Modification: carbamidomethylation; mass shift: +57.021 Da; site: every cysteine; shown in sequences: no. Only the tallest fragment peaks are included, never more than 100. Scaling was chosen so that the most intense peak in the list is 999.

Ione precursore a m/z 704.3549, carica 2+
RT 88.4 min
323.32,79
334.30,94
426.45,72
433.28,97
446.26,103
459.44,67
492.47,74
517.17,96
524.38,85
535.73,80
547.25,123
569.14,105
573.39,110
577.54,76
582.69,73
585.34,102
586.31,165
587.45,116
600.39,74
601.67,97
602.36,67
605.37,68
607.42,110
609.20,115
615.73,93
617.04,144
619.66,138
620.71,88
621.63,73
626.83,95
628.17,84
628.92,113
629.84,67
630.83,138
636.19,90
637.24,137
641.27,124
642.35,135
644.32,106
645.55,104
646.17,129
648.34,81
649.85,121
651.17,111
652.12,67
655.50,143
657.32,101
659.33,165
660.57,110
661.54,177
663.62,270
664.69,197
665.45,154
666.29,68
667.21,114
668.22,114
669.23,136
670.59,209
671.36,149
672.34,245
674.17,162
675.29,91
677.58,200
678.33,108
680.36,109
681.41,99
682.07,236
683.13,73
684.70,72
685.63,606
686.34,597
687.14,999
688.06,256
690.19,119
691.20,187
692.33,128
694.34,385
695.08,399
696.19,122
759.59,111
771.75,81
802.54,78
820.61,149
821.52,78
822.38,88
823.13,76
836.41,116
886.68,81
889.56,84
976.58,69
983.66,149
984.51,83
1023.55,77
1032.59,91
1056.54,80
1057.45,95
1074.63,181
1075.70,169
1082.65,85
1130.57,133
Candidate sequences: {"LVIVM(ox)DGSGSVSDL": 0.99}
Elemental formula: C59H102N14O23S
Monoisotopic mass: 1406.6963 Da
Matched intensity: 9%
Backbone bonds with an ion: 6 of 13
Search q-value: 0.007
From protein: VWFD domain-containing protein (A0A516EZ43)
Location: 218-231
Organism: Amphora coffeiformis
Peptide ends: one end was not made by the enzyme
Order not shown by the fragments: L1-I3, D6-S8, G9-S10, S12-L14
Assigned peaks:
| m/z | ion |
|---|---|
| 334.30 | y3 |
| 433.28 | y4 |
| 577.54 | y6 |
| 836.41 | y9 |
| 983.66 | y10 |
| 1082.65 | y11 |
| 1074.63 | b11 |
| 695.08 | parent-18^2 |
| 984.51 | y10 isotope |

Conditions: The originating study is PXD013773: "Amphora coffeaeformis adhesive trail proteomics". The sample comes from Amphora coffeiformis. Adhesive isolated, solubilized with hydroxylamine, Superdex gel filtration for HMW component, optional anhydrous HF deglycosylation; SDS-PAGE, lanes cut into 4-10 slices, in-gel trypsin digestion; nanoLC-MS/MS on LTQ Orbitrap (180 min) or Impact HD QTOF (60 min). Conditions of this sample: material: adhesive trail material. Digest: trypsin. Peptides were fragmented with CID. The fragment scans are low resolution (about ±0.5 m/z).